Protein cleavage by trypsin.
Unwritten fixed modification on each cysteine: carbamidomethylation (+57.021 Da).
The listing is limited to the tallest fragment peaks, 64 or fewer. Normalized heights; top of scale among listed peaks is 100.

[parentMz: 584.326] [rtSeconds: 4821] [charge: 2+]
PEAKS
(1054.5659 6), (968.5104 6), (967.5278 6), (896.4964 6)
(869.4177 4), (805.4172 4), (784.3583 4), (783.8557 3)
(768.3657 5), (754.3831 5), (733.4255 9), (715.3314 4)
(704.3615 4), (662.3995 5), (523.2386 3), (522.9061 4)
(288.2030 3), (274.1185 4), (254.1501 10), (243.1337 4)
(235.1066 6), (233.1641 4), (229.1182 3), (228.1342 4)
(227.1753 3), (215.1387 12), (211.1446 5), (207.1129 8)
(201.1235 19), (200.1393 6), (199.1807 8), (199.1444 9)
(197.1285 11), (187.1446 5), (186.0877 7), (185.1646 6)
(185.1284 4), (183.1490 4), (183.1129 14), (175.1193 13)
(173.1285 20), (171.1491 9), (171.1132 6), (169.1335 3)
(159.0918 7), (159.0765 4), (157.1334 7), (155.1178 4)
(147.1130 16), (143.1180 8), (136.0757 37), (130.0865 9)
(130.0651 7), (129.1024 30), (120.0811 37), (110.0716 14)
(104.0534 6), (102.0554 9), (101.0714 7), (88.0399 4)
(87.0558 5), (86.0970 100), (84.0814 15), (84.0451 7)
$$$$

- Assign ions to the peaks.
  147.1130  y1 +K
662.3995  y6
733.4255  y7 +A
896.4964  y8 +Y
967.5278  y9 +A
1054.5659  y10 +S
201.1235  b2 +LS
129.1024  y1-H2O
130.0865  y1-NH3
183.1129  b2-H2O
254.1501  b3-H2O
173.1285  a2
157.1334  AL-CO internal
159.0765  SA internal
185.1284  AL internal
207.1129  AY-CO internal
235.1066  AY internal
84.0814  K-NH3 immonium
86.0970  L/I immonium
104.0534  M immonium
136.0757  Y immonium

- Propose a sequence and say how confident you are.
  LSAYATMALVK, 99%

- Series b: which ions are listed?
  b2.

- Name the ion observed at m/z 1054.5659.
  That's y10 at m/z 1054.5659, in other words the last 10 residues (SAYATMALVK), charge 1+.

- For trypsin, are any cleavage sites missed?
  No.